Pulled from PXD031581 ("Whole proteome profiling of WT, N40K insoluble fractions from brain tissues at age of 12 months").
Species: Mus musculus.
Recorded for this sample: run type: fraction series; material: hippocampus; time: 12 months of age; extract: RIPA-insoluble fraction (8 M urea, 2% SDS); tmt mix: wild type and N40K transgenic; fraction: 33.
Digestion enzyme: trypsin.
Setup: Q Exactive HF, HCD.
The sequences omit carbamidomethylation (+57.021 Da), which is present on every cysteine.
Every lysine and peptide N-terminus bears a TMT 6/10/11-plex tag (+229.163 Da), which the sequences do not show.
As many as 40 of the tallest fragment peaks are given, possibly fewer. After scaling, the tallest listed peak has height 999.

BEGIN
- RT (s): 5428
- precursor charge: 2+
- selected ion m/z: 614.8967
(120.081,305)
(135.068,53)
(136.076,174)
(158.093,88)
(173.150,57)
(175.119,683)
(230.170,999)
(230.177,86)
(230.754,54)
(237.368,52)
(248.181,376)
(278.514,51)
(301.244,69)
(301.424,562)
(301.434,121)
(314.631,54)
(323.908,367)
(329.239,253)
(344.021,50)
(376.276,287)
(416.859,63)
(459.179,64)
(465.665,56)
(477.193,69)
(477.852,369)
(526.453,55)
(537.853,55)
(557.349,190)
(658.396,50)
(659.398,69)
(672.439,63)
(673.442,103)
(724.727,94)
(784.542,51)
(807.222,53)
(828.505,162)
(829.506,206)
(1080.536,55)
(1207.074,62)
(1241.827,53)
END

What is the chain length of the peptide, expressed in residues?
9 residues.

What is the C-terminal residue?
R, arginine.

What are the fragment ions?
y1 +R 175.12
y6 672.44
b1 +V 329.24
b3 +LD 557.35
b4 +T 658.40
b6 +LG 828.51
y1-NH3 158.09
a1 301.24
tag ion 230.17

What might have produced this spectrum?
  VLDTLGLLR (confident)

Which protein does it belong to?
Solute carrier family 4 (anion exchanger), member 1, adaptor protein (Slc4a1ap, E9PX68), residues 383 to 391.